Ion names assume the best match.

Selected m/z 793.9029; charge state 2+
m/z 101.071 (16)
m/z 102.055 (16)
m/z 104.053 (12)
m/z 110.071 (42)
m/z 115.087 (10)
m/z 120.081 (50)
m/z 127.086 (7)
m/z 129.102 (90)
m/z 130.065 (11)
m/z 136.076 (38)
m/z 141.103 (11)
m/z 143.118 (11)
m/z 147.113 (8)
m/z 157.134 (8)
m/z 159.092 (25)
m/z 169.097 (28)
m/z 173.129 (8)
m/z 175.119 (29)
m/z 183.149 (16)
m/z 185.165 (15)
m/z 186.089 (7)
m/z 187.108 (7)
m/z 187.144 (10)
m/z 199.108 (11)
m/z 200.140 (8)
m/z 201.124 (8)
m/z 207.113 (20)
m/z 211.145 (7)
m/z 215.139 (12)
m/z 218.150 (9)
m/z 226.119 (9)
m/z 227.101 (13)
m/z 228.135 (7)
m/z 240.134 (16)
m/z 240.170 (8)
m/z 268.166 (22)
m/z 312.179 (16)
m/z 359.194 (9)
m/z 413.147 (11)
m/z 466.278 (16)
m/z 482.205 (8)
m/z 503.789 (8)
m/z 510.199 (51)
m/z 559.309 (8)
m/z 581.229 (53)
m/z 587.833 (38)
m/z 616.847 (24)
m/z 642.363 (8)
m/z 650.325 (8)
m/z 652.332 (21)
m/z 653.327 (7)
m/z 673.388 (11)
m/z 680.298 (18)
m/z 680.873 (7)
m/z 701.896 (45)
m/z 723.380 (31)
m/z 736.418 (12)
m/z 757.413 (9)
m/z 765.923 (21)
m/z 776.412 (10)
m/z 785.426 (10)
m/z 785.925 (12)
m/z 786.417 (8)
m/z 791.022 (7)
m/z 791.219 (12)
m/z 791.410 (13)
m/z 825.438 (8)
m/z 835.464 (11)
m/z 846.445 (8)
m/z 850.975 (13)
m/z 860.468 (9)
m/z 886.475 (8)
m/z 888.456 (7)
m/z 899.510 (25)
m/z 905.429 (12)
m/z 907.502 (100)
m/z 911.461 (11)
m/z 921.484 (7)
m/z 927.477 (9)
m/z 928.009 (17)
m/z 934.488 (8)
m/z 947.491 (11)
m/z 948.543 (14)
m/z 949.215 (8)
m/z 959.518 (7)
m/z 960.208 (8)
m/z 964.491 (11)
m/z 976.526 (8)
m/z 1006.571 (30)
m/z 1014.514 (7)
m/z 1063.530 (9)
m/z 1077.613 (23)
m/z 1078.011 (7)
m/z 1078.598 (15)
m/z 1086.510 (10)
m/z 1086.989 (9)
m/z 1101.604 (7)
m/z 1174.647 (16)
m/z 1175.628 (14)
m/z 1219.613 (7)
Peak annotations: 907.502 (y8); 510.199 (b4); 587.833 (y11^2); 136.076 (Imm-Y); 723.380 (y6); 1006.571 (y9); 175.119 (y1); 159.092 (Imm-W); 1077.613 (y10); 268.166 (int(PAV)); 680.298 (b6); 101.071 (Imm-Q); 466.278 (y3); 413.147 (b3); 776.412 (y7-H2O); 482.205 (a4); 503.789 (y9^2); 680.873 (y12^2)
Proposed sequence: (pyro)-QDWPAVIAAADKYR (0.99)
Modifications: cyclisation to pyroglutamate on the N-terminus | Molecular formula: C73H107N19O21 | Theoretical neutral mass: 1585.7889 Da | Matched intensity: 30% | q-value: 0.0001 | From protein: Tetratricopeptide TPR_2 repeat protein (Amuc_0544, B2UP12) | Taxon: Akkermansia muciniphila | Measured neutral mass: 1585.791 Da | Order not shown by the fragments: Q1-D2, I7-A8, A9-D11, K12-Y13

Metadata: Biological source: Akkermansia muciniphila ATCC BAA-835. Conditions of this sample: strain: MucT (ATCC BAA-835); material: cells; medium: basal medium; treatment: vehicle control; time: 21 h. Proteolytic enzyme: trypsin. Measured on Orbitrap Exploris 480 (HCD).